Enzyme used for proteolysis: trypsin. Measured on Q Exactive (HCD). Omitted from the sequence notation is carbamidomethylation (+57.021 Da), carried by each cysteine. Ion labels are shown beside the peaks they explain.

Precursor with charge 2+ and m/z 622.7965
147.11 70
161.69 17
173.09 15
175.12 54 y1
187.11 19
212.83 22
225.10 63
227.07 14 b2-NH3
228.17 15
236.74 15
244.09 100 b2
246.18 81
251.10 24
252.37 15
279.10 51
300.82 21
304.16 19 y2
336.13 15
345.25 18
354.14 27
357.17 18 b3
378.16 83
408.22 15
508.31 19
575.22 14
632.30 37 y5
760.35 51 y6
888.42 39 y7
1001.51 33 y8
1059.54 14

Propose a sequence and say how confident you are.
1) DQLQQAQEER	0.99

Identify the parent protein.
GRIP1-associated protein 1 (Gripap1, Q9JHZ4), residues 566 to 575.

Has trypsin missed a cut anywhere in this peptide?
None were missed.

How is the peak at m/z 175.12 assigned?
For m/z 175.12, the assignment is y1: the last residue (R), charge 1+.

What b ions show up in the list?
b2 and b3.